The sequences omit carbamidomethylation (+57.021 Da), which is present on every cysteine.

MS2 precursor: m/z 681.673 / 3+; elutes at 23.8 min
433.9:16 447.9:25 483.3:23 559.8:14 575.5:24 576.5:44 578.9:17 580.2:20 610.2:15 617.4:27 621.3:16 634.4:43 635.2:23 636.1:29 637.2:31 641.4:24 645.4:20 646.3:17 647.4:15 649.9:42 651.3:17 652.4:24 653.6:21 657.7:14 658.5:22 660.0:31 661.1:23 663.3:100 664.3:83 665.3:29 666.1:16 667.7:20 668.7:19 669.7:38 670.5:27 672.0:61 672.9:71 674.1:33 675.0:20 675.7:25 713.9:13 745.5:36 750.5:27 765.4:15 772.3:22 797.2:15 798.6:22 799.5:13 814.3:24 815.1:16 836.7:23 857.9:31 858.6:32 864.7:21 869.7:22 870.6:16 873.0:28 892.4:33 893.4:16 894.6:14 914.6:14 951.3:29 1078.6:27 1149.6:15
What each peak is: 576.5 = b12++, 634.4 = y18+++, 649.9 = b13++, 745.5 = y7, 892.4 = y8, 857.9 = y17++, 951.3 = y18++, 750.5 = y15++, 617.4 = y5, 1078.6 = y10, 447.9 = b9++, 575.5 = y11++, 814.3 = b17++ or y16++, 483.3 = b10++, 893.4 = y8 iso1, 1149.6 = y11, 713.9 = b15++
Ranked matches:
1) AAWSKVGGHAGEFGAEALER, secure, 99%
Modified residues: none
Theoretical neutral mass: 2041.9970 Da
Explained intensity: 28%
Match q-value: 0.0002
Order taken from the database: S4-K5, V6-H9, G11-E12, G14-A15, E16-R20

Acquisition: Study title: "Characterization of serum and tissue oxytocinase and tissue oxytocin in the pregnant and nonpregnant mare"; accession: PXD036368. The sample comes from Equus caballus. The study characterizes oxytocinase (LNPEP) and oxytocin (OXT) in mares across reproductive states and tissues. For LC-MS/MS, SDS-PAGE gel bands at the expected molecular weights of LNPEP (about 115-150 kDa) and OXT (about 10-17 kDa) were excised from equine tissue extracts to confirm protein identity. Proteins were subjected to digestion with trypsin. MS instrument: Orbitrap Fusion. MS2 resolution: low (0.5 m/z tolerance).